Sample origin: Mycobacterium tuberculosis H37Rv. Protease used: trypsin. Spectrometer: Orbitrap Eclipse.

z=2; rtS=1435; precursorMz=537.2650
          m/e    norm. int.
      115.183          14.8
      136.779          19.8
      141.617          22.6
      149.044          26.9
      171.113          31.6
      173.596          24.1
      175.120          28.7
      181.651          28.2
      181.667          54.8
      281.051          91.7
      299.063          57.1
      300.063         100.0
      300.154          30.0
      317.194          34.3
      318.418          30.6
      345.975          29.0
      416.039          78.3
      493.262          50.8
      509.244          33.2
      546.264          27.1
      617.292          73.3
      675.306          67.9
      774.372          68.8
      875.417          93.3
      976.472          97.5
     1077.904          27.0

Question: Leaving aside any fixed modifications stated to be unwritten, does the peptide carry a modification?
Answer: Nope.

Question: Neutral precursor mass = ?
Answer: 1072.515 Da, calculated as (m/z − 1.00728) × 2.

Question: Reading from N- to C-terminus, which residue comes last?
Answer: Residue: arginine (R).

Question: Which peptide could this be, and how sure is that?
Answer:
1. PTTVENDAAR 99%

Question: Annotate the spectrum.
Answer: 171.11 a(2) | 175.12 y(1) | 300.15 b(3) | 317.19 y(3) | 546.26 y(5) | 675.31 y(6) | 774.37 y(7) | 875.42 y(8) | 976.47 y(9)

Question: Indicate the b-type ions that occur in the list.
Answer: b3.

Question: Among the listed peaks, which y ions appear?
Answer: y1, y3, y5, y6, y7, y8 and y9.